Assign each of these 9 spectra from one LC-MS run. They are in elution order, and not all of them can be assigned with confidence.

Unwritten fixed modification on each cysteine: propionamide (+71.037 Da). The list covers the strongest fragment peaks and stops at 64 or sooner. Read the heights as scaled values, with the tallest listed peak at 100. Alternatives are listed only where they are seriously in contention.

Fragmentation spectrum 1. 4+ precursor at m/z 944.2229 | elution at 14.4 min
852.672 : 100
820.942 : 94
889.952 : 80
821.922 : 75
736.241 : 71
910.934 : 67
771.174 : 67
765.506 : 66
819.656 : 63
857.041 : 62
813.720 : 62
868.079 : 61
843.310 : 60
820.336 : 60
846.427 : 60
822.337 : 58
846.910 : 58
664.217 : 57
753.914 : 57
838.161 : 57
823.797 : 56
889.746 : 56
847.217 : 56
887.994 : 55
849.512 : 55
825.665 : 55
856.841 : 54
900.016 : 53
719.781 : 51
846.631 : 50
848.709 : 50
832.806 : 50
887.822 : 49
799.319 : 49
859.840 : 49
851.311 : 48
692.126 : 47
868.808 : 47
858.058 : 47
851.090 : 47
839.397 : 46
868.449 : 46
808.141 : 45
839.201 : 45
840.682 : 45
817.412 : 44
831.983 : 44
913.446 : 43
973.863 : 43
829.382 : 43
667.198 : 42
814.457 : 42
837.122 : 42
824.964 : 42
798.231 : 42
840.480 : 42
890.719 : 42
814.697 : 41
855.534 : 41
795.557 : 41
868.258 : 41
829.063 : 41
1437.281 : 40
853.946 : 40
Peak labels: none
Proposed peptides: no confident match

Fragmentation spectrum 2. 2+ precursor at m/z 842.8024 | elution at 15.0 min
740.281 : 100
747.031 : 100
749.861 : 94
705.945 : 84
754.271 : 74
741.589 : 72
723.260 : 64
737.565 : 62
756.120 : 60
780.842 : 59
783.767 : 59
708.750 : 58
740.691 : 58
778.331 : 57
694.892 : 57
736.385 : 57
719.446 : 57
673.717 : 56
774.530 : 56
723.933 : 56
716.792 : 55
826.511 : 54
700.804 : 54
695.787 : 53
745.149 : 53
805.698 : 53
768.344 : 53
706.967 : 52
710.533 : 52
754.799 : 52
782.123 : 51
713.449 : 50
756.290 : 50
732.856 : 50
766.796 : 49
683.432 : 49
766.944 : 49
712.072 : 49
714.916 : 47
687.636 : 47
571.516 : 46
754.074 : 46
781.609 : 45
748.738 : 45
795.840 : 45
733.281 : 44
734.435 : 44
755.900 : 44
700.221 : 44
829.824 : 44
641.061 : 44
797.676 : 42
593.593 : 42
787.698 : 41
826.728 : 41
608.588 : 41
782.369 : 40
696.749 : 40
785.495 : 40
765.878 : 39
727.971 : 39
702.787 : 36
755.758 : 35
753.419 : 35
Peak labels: none
Proposed peptides: no peptide assigned

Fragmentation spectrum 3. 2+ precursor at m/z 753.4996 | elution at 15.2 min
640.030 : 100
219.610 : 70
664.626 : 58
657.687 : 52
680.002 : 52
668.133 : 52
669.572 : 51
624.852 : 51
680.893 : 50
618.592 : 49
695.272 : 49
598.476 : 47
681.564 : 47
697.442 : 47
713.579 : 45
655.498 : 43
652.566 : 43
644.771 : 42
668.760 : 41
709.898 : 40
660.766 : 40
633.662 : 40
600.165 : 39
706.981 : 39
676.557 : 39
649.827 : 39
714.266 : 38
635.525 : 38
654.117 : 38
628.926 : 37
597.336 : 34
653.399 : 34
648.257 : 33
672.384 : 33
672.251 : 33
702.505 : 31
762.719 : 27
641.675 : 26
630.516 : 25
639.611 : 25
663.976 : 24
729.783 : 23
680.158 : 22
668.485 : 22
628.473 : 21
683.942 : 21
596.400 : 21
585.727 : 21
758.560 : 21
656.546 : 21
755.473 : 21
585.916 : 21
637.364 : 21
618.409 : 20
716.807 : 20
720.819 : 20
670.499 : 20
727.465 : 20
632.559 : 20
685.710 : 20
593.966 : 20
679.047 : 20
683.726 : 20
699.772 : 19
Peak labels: none
Proposed peptides: unassigned

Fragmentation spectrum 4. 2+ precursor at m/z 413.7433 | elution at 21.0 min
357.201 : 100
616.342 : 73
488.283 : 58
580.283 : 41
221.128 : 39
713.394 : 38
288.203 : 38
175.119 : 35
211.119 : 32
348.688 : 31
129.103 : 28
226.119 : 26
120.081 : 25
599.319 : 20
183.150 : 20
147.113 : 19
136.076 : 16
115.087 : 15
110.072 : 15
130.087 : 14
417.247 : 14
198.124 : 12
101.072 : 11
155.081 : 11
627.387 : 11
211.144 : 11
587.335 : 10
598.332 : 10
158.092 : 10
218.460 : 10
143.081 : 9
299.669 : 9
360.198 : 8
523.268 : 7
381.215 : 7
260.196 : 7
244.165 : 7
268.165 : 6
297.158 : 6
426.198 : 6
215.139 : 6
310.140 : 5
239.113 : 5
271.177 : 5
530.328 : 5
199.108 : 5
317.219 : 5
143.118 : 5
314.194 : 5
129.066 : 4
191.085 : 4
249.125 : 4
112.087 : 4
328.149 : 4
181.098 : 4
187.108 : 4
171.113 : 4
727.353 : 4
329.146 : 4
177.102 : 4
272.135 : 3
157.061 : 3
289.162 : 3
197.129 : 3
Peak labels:
mz,ion
101.072,imm. Q
112.087,imm. R-NH3
158.092,y1-NH3
175.119,y1
183.150,a2
198.124,internal PQ-CO
211.144,b2
226.119,internal PQ
271.177,y2-NH3
288.203,y2
297.158,internal PQA
299.669,y5-H2O 2+
329.146,internal QAE
348.688,y6-NH3 2+
357.201,y6 2+
417.247,y3
426.198,internal PQAE
488.283,y4
598.332,y5-H2O
599.319,y5-NH3
616.342,y5
713.394,y6
Proposed peptides: {"LPQAEIR": "98%"}
Modified residues: none
Calculated monoisotopic mass: 825.4709 Da
Mass error: +1.4 ppm

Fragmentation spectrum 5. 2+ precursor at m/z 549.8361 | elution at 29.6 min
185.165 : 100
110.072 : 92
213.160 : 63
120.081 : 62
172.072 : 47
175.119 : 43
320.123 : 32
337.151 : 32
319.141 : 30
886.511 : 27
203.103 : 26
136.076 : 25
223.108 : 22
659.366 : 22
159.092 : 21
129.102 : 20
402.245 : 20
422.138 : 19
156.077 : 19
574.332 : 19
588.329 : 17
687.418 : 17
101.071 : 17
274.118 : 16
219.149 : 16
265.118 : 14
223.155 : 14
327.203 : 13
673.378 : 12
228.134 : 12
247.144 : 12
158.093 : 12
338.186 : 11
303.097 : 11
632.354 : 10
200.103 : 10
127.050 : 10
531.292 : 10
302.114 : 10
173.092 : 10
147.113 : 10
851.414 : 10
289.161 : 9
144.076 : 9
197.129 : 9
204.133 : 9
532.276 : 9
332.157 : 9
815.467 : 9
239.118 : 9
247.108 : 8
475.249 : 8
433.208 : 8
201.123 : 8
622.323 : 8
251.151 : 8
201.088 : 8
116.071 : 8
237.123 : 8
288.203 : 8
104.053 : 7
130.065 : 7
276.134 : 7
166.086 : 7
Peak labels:
mz,ion
101.071,imm. Q
158.093,y1-NH3
175.119,y1
185.165,a2
213.160,b2
574.332,y5
687.418,y6
815.467,y7
886.511,y8
Proposed peptides: {"LVAQISALQR": "85%", "something else": "15%"}
Modified residues: none
Calculated monoisotopic mass: 1097.6557 Da
Mass error: +1.8 ppm

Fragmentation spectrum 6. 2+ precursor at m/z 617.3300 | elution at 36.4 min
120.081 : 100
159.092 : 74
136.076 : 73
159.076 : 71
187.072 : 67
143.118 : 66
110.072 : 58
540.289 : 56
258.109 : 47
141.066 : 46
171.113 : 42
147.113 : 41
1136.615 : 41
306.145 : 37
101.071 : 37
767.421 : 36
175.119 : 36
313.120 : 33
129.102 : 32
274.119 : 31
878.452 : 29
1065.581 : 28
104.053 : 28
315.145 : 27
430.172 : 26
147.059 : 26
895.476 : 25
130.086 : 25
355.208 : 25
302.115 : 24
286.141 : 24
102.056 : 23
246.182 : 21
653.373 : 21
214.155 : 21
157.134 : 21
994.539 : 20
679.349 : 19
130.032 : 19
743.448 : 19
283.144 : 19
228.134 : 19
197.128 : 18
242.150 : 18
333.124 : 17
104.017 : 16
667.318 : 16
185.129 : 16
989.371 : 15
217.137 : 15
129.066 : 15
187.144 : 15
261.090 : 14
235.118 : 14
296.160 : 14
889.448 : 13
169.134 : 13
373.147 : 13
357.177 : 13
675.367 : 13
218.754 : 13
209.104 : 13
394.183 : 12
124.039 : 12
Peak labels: none
Proposed peptides: no confident match

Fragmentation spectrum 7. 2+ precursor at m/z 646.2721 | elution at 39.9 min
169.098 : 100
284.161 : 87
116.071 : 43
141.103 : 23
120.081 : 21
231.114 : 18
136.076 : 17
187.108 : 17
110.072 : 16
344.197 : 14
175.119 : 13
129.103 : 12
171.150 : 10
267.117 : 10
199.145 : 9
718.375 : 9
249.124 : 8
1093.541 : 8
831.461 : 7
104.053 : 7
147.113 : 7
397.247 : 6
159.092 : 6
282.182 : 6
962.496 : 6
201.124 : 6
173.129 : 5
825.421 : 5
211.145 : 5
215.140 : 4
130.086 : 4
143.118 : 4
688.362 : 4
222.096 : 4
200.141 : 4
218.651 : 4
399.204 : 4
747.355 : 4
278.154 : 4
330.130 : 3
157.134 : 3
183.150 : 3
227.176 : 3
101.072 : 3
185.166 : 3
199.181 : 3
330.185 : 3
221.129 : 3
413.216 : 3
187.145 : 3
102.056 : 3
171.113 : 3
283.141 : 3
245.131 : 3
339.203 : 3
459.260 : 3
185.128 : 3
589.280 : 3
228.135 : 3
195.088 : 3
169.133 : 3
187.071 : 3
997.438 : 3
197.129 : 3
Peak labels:
mz,ion
104.053,imm. M
120.081,imm. F
129.103,y1-H2O
130.086,y1-NH3
136.076,imm. Y
147.113,y1
267.117,a2
278.154,y2
997.438,y8
Proposed peptides: {"MYNIDDFDMK": "30%", "something else": "70%"}
Looks chimeric with: VVMMLATEELR [z=2] - y1 175.119, b2 199.145, b3 330.185, y6 718.375, y7 831.461, y8 962.496, y9 1093.541

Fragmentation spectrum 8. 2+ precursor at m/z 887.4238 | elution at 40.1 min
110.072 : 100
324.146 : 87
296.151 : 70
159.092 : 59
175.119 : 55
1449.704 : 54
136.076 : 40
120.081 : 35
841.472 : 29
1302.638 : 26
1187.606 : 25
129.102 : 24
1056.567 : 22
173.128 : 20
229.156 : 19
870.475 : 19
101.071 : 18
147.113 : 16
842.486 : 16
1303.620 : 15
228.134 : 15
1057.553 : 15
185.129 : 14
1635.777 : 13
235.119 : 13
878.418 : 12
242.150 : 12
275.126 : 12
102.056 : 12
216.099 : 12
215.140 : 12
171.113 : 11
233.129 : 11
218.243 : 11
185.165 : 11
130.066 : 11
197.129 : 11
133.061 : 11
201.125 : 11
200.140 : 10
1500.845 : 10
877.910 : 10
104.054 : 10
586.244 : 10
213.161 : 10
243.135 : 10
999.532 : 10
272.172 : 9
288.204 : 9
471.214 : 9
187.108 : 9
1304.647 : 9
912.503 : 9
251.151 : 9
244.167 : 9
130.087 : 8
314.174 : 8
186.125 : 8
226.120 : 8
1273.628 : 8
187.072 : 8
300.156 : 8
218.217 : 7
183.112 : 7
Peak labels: none
Proposed peptides: no reliable match

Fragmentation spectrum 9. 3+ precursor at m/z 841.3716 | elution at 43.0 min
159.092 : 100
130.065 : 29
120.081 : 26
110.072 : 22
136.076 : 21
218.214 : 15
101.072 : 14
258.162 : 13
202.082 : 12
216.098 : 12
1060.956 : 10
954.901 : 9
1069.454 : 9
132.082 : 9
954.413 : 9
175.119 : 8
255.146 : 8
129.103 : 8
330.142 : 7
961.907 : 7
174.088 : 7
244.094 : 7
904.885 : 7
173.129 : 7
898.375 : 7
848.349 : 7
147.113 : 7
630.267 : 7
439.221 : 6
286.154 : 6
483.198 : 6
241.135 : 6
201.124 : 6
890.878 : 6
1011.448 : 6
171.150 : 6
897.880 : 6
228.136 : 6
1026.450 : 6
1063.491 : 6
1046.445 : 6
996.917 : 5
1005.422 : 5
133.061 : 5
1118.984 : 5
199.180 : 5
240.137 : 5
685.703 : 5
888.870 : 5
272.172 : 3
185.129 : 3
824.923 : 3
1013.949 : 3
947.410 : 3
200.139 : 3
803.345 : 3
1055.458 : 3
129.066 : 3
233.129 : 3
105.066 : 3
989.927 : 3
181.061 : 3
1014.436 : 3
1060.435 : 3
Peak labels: none
Proposed peptides: not identified

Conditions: Digestion of the proteins employed trypsin. MS instrument: Q Exactive.